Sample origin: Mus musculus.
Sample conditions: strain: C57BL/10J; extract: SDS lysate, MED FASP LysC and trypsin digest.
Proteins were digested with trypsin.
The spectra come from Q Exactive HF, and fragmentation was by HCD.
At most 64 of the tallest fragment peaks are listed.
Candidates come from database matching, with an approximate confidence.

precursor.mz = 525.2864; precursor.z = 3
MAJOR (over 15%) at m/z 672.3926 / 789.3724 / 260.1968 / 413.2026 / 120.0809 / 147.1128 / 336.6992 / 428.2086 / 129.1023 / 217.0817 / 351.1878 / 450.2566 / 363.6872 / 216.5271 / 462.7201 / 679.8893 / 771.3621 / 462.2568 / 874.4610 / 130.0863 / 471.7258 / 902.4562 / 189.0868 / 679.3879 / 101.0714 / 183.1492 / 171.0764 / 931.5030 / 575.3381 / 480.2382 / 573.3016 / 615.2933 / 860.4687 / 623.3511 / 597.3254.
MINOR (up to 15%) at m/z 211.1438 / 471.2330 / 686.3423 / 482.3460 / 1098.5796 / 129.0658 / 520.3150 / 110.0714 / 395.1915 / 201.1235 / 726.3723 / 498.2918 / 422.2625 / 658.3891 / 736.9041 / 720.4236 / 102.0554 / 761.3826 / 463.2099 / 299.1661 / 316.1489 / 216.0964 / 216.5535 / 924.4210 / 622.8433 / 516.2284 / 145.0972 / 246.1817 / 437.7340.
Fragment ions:
- y1, 147.1128
- y2, 260.1968
- y4, 462.2568
- y5, 575.3381
- y6, 672.3926
- y6^2+, 336.6992
- y11^2+, 622.8433
- y12^2+, 679.3879
- y13^2+, 736.9041
- b2, 217.0817
- b5, 573.3016
- b7, 789.3724
- b7^2+, 395.1915
- b8, 902.4562
- y1-H2O, 129.1023
- y1-NH3, 130.0863
- b7-H2O, 771.3621
- a2, 189.0868
- a7, 761.3826
- a8, 874.4610
- DLS internal, 316.1489
- PLSD internal, 413.2026
- immonium E, 102.0554
- y12^2+ isotope, 679.8893
Hits:
- TDLSRESIPLSDLK | 99%
PTMs: none
Chemical formula: C67H116N18O25
Explained intensity: 51%
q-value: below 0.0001
From protein: TBC domain-containing protein kinase-like protein (Tbck, Q8BM85)
Protein's organism: Mus musculus
Neutral mass: 1572.837 Da